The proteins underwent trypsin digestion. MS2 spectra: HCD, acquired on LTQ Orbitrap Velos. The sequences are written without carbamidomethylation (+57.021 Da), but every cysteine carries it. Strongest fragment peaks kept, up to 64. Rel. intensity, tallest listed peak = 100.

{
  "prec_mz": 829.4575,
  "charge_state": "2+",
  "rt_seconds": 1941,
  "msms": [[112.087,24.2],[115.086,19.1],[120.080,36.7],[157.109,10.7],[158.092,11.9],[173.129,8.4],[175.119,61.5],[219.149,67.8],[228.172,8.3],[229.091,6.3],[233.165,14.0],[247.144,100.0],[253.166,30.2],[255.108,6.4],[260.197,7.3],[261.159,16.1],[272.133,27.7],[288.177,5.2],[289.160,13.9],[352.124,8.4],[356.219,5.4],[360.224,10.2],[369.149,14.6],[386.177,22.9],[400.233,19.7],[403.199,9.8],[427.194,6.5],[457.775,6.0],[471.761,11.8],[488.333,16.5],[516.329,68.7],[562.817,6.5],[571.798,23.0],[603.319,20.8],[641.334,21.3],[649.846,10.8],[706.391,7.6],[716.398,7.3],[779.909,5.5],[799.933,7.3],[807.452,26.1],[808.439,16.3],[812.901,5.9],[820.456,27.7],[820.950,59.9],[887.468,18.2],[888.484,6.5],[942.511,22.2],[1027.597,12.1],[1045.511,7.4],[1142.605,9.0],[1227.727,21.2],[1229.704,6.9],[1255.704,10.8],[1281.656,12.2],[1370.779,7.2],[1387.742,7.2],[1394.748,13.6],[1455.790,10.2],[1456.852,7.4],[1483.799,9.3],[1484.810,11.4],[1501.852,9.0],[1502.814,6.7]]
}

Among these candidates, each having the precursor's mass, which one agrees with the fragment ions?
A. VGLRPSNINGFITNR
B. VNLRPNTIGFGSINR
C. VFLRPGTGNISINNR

(C)
Matched b and y ions per candidate: 4 for A, 3 for B and 16 for C.

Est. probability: 0.99
Marked peaks: 112.087 [R-NH3 immonium]; 120.080 [F immonium]; 157.109 [y1-H2O]; 158.092 [y1-NH3]; 175.119 [y1]; 219.149 [a2]; 229.091 [int. NN]; 233.165 [int. FL-CO]; 247.144 [b2]; 261.159 [int. FL]; 272.133 [y2-NH3]; 289.160 [y2]; 360.224 [b3]; 386.177 [y3-NH3]; 403.199 [y3]; 427.194 [int. PGTGN]; 471.761 [b9 2+]; 488.333 [a4]; 516.329 [b4]; 562.817 [b11-H2O 2+]; 571.798 [y11 2+]; 603.319 [y5]; 641.334 [y12-NH3 2+]; 649.846 [y12 2+]; 706.391 [y13 2+]; 716.398 [y6]; 820.456 [prec-H2O 2+]; 820.950 [prec-NH3 2+]; 887.468 [y8]; 942.511 [b9]; 1255.704 [b12]; 1281.656 [y12-NH3]; 1394.748 [y13-NH3]; 1483.799 [b14]; 1484.810 [b14 M+1]